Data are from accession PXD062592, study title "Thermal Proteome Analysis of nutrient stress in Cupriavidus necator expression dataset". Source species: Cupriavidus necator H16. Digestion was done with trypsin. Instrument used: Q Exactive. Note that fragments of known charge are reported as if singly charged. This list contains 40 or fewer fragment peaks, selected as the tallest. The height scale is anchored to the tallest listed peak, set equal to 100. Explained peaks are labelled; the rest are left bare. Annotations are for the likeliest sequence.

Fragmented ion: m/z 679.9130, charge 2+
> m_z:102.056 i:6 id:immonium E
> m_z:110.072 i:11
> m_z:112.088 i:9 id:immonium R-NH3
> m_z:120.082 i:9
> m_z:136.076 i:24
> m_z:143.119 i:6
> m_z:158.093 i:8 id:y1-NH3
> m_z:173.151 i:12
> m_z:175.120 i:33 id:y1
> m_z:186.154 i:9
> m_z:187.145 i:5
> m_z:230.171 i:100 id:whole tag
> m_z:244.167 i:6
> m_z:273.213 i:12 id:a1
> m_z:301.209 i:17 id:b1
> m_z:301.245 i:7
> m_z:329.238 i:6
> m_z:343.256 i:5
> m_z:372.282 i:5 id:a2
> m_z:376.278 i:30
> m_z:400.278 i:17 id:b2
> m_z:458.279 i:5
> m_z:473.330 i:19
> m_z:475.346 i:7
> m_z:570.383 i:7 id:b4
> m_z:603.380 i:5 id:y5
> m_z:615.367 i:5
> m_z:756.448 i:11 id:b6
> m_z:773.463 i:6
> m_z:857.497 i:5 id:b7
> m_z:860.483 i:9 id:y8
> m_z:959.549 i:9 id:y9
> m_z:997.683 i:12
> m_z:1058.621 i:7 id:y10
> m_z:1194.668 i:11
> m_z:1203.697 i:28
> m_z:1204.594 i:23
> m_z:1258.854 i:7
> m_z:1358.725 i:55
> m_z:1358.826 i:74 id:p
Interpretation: (tmt)-AVVAGETLTLR
Certainty: 99%
Modified residues: a TMT 6/10/11-plex tag on the N-terminus
Elemental formula: C57[13C]4H108N15[15N]O18
Monoisotopic mass: 1357.8132 Da
Mass error: -1.3 ppm
Explained intensity: 52%
Bond coverage: 7 of 10
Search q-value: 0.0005
Source protein: CDP-glucose 4,6-dehydratase (rfbG, Q0K7P9)
Species: Cupriavidus necator
Order taken from the database: G5-E6, L8-L10